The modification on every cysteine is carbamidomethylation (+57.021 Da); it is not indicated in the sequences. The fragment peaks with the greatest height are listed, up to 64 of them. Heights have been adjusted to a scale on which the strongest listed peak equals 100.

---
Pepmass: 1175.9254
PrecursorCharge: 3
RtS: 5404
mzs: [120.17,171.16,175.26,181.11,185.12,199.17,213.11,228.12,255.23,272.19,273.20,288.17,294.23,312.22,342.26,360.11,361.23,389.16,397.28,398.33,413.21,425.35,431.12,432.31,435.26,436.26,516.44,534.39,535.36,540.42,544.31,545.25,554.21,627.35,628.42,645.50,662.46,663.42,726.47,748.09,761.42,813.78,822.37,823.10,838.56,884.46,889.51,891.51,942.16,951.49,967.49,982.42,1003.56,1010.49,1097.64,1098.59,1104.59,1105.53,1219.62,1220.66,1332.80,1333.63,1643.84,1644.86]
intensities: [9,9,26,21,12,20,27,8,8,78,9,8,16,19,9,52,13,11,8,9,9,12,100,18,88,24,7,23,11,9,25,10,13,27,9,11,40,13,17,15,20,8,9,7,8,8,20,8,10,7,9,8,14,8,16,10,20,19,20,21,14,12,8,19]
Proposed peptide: [Delta:H(2)C(2)]-ADFAITVEHSPSNVTDATPTLLDTNQVQVYPR
Reliability: 85%
PTMs: an acetaldehyde adduct on the N-terminus
Calculated monoisotopic mass: 3524.7423 Da
Mass error: +3.4 ppm
Share of listed intensity explained: 72%
Backbone bonds with an ion: 19 of 31
Protein match: Uncharacterized protein (SPN3US_0022, G5DEB5)
Measured neutral mass: 3524.754 Da
Labelled peaks: y1 = 175.26, y2 = 272.19, y3 = 435.26, y4 = 534.39, y5 = 662.46, y6 = 761.42, y7 = 889.51, y8 = 1003.56, y9 = 1104.59, y10 = 1219.62, y11 = 1332.80, y14 = 1643.84, y14++ = 822.37, b2 = 213.11, b3 = 360.11, b4 = 431.12, b5 = 544.31, b9 = 1010.49, b14++ = 748.09, b17++ = 891.51, b18++ = 942.16, y2-NH3 = 255.23, b3-H2O = 342.26, b4-H2O = 413.21, b6-H2O = 627.35, b7-H2O = 726.47, a2 = 185.12, b10 or b21++ = 1097.64, immonium F = 120.17, b3 isotope = 361.23, b4 isotope = 432.31, y3 isotope = 436.26, b5 isotope = 545.25, b6-H2O isotope = 628.42, y5 isotope = 663.42, y11 isotope = 1333.63

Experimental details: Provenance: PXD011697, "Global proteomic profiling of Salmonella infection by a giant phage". The origin of the sample is Salmonella phage SPN3US. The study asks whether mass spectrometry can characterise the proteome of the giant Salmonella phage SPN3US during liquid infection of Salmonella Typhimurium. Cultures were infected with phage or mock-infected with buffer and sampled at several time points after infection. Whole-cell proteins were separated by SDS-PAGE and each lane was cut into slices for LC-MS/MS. Experimental condition: material: cells; medium: M9CA medium with glucose. enzyme=trypsin. Spectra were acquired on Orbitrap Fusion Lumos. MS2 resolution: low (0.5 m/z tolerance).